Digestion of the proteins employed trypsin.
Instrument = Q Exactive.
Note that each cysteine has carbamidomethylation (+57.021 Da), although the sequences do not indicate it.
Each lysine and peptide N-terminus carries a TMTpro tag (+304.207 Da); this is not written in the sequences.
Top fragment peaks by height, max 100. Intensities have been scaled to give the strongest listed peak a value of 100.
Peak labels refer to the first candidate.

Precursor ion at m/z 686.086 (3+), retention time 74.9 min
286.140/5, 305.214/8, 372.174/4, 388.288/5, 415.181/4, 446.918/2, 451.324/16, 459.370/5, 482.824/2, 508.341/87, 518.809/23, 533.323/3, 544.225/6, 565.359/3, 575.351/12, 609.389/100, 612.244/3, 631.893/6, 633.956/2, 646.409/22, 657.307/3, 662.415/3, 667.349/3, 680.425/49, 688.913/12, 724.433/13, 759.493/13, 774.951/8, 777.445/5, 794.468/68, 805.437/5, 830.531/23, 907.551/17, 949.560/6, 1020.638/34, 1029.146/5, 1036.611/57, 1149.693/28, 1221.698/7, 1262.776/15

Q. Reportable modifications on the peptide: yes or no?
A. None.

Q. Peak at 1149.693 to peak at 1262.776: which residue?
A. With a residue mass of 113.084, leucine or isoleucine (L/I) matches the gap of 113.083.

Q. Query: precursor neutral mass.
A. Subtract 1.00728 from the m/z and multiply the result by 3: 2055.236 Da.

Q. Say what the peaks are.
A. 609.39: y3, 508.34: y2, 794.47: y5, 1036.61: b6, 680.43: y4, 1020.64: y7, 1149.69: b7, 518.81: b6++, 907.55: y6, 451.32: y1, 1262.78: b8, 724.43: b10++, 688.91: b9++, 575.35: b7++, 305.21: cleaved tag, 774.95: b11++, 631.89: b8++, 777.45: y5-NH3, 662.42: y4-H2O

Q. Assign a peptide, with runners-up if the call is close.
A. RSFLLDLLNATGK
Estimated confidence: high

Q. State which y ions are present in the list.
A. y1, y2, y3, y4, y5, y6 and y7.

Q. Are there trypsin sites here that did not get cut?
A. 1 missed, following R1.

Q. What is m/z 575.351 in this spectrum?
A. Peak m/z 575.351 -> b7++: the first 7 residues (RSFLLDL), charge 2+.